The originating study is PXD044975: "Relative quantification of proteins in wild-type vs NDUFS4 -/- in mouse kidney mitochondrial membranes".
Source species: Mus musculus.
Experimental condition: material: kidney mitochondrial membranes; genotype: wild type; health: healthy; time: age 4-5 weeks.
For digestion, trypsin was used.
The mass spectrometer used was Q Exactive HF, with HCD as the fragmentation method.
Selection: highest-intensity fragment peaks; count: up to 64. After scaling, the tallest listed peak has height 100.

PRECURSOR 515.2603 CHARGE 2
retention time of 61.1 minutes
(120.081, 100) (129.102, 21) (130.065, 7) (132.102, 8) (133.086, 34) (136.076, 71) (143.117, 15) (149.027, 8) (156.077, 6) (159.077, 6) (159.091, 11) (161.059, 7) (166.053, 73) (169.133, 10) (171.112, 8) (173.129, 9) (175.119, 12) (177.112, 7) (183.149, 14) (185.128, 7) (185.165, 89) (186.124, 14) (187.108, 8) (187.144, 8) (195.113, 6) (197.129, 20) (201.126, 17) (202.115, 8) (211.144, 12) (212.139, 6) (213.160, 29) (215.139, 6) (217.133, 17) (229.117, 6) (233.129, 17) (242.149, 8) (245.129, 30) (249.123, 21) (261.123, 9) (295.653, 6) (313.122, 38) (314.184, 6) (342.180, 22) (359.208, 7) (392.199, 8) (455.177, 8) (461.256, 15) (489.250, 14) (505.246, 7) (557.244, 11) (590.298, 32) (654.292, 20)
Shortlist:
#1 LVYPPFFM[Oxidation] (0.99)
Theoretical neutral mass: 1028.5041 Da
Protein: MICOS complex subunit Mic26 (Apoo, Q9DCZ4)
Residues: 136-143
Organism: Mus musculus
Neutral mass: 1028.506 Da
Specificity: one end was not made by the enzyme
Order not fixed by the main ion series: L1-V2, P5-F6
Peak assignments: [(120.081, "immonium F"), (136.076, "immonium Y"), (166.053, "y1"), (185.165, "a2"), (195.113, "int(PP)"), (213.160, "b2"), (217.133, "int(PF-CO)"), (233.129, "int(YP-CO)"), (245.129, "int(PF)"), (249.123, "y2-CH4SO"), (261.123, "int(YP)"), (313.122, "y2"), (342.180, "int(PPF)"), (392.199, "int(PFF)"), (489.250, "int(PPFF)"), (505.246, "int(YPPF)"), (557.244, "y4"), (590.298, "y5-CH4SO"), (654.292, "y5")]